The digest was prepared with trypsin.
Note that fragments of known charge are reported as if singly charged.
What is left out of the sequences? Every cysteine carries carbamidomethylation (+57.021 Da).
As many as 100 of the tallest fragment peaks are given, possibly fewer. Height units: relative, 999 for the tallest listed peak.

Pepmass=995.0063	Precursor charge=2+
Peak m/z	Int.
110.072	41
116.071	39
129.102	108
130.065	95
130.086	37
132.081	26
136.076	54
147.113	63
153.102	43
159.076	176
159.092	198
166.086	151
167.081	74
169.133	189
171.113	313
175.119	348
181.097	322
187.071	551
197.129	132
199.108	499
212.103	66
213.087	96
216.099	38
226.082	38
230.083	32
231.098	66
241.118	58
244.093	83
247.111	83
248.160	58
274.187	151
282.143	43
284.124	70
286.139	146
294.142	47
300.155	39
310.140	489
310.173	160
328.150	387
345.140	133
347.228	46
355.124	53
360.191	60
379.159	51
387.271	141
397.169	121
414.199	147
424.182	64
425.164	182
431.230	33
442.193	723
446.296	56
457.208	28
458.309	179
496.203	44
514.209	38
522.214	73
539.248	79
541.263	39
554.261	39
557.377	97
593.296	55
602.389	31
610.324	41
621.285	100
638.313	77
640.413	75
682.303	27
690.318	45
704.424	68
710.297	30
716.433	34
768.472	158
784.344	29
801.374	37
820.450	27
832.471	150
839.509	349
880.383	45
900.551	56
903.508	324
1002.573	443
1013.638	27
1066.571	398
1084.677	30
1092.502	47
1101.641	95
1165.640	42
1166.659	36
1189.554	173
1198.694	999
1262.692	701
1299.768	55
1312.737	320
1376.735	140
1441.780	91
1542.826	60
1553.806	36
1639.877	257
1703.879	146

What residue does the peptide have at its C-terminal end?
R, arginine.

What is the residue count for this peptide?
The peptide is 18 residues long.

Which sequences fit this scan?
DAVPTENPVYAQM[Oxidation]VALVR [0.99]

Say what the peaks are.
136.076 = immonium Y, 159.076 = a2, 175.119 = y1, 187.071 = b2, 274.187 = y2, 286.139 = b3, 310.140 = internal PTE-H2O, 328.150 = internal PTE, 345.140 = internal TEN, 360.191 = internal PVY, 387.271 = y3, 431.230 = internal PVYA, 442.193 = internal PTEN, 458.309 = y4, 539.248 = internal PTENP, 557.377 = y5, 638.313 = internal PTENPV, 640.413 = y6-CH4SO, 710.297 = b7-NH3, 768.472 = y7-CH4SO, 832.471 = y7, 839.509 = y8-CH4SO, 903.508 = y8, 1002.573 = y9-CH4SO, 1066.571 = y9, 1101.641 = y10-CH4SO, 1165.640 = y10, 1198.694 = y11-CH4SO, 1262.692 = y11, 1312.737 = y12-CH4SO, 1376.735 = y12, 1441.780 = y13-CH4SO, 1542.826 = y14-CH4SO, 1639.877 = y15-CH4SO, 1703.879 = y15